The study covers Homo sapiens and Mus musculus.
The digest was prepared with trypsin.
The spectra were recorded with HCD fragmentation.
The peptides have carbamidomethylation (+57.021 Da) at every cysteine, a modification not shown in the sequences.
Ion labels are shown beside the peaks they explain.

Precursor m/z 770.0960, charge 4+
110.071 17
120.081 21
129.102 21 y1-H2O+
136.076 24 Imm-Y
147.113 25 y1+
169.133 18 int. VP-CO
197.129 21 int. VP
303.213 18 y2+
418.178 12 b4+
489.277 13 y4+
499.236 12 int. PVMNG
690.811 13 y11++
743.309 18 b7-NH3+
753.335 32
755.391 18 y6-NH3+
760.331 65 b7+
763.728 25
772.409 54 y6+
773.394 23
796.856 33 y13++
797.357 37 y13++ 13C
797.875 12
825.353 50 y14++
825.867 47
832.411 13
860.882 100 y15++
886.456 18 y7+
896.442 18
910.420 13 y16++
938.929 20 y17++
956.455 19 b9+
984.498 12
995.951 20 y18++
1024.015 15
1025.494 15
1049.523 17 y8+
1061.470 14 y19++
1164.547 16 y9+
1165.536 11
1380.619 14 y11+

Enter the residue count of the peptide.
A total of 28 residues.

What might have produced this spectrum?
MSAQENVPVMNGVAGPDSEDYNPWADRK (very high)

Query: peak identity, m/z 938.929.
The m/z 938.929 peak is y17++, meaning the last 17 residues (GVAGPDSEDYNPWADRK), charge 2+.